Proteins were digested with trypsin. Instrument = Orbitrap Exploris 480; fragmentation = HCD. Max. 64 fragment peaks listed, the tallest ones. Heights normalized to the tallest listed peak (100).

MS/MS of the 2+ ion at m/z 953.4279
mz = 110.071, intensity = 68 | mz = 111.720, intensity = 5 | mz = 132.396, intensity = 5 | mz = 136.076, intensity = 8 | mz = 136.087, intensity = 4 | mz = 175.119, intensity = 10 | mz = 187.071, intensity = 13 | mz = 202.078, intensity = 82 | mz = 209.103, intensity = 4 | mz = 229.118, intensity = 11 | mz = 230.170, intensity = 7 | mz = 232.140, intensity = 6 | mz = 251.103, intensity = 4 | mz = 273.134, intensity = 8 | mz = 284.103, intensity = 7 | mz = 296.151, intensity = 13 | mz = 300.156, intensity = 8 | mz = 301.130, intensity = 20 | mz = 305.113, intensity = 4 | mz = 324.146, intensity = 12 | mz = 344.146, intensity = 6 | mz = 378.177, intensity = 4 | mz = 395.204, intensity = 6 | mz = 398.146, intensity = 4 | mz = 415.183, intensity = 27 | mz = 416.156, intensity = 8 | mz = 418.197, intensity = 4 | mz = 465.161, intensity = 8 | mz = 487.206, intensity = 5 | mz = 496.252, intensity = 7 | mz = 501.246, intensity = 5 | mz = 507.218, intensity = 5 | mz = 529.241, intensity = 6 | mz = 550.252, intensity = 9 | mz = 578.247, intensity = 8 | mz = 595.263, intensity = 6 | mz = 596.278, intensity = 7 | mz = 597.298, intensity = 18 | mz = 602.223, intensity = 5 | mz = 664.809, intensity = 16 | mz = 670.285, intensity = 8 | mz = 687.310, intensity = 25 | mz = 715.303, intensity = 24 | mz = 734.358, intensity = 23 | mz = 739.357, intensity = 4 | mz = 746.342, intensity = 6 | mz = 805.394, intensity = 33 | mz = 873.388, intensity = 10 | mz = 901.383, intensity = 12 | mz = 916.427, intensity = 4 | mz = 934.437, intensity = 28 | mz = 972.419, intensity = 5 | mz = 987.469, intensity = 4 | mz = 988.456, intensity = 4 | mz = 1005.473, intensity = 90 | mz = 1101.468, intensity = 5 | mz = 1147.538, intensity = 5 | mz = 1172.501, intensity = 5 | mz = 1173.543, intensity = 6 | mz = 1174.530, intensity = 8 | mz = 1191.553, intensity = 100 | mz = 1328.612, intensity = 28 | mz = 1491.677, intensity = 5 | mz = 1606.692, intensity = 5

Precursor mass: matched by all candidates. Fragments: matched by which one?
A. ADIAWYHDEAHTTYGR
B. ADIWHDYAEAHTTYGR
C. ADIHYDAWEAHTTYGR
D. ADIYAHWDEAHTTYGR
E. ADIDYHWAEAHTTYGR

Answer: E
b and y ions with a match: 14 for A, 16 for B, 17 for C, 14 for D and 25 for E.

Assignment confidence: very high
Fragment matches:
1191.553  y10
1005.473  y9
110.071  imm H
805.394  y7
934.437  y8
1328.612  y11
415.183  b4
687.310  a6
715.303  b6
734.358  y6
301.130  int. YH
597.298  y5
664.809  y11++
187.071  b2
296.151  int. HW-CO
324.146  int. HW
901.383  b7
229.118  int. DI
873.388  a7
175.119  y1
550.252  a5
136.076  imm Y
300.156  b3
273.134  int. YH-CO
1174.530  y10-NH3
416.156  int. DYH
578.247  b5
596.278  y10++
496.252  y4
529.241  int. IDYH
746.342  y12++
1173.543  y10-H2O
395.204  y3
344.146  int. DID
232.140  y2
1606.692  y13
972.419  b8
1491.677  y12
487.206  int. YHW
1172.501  b10
1101.468  b9
987.469  y9-H2O
916.427  y8-H2O
209.103  int. AH
988.456  y9-NH3
378.177  y3-NH3